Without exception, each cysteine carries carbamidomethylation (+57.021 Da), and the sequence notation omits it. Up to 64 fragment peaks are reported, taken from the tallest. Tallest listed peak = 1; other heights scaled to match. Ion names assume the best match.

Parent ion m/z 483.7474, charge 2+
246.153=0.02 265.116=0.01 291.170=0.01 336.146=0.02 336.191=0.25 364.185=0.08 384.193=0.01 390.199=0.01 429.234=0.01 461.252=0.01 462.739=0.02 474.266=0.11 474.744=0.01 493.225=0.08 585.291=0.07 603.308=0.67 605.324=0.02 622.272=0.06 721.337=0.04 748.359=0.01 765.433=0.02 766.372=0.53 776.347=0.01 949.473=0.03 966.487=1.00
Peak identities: 246.15 = y2 | 474.27 = y4 | 603.31 = y5 | 766.37 = y6 | 364.19 = b2 | 493.23 = b3 | 622.27 = b4 | 721.34 = b5 | 585.29 = y5-H2O | 748.36 = y6-H2O | 336.19 = a2 | 474.74 = parent-H2O++ | 966.49 = parent
Sequences that fit:
1. K[Lactyl]YEEVAR (0.75)
2. something else (0.25)

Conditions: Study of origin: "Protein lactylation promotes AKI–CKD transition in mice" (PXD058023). Sample source (organism): Mus musculus. The sample: material: kidney. Proteins were subjected to digestion with trypsin. MS used: timsTOF Pro. Peaks come from MaxQuant's processed lists, in which most multiply charged fragments are given as 1+.